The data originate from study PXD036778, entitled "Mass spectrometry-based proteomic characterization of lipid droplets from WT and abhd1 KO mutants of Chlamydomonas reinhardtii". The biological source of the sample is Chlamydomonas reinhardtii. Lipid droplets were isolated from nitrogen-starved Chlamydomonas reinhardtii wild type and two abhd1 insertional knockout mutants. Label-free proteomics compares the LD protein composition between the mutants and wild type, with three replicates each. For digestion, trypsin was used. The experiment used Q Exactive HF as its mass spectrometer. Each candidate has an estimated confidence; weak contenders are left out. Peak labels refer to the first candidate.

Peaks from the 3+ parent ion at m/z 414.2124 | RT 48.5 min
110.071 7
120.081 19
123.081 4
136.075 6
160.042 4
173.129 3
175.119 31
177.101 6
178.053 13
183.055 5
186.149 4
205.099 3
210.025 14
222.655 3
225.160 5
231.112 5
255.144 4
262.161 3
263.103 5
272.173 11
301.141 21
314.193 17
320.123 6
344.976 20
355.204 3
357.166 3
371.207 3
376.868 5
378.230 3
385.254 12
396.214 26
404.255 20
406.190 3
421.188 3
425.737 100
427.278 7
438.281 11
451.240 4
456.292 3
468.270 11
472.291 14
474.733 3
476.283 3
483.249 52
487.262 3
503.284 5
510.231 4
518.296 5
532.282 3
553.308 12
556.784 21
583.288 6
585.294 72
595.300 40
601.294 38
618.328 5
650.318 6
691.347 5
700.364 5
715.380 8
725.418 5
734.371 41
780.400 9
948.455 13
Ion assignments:
* 175.119 = y1+
* 222.655 = y3++
* 595.300 = y4+
* 425.737 = y6++
* 483.249 = y7++
* 556.784 = y8++
* 585.294 = y9++
* 314.193 = y2-NH3+
* 427.278 = y3-NH3+
* 734.371 = y5-NH3+
* 474.733 = y7-NH3++
* 177.101 = GF-CO internal
* 205.099 = GF internal
* 263.103 = FD internal
* 320.123 = GFD internal
* 421.188 = RC(+47.98)I internal
* 120.081 = imm. F
Peptide call: AGFDVRC(+47.98)IRR
Reliability: 0.90
Theoretical neutral mass: 1239.6142 Da
Error: +0.9 ppm
Intensity explained: 53%
Cleavages seen: 7 of 9
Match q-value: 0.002
Source protein: Betaine lipid synthase (BTA1, Q6DN05)
Position in protein: 630-639
Organism: Chlamydomonas reinhardtii
Observed mass: 1239.615 Da
Residues the ladder does not order: V5-R6, I8-R9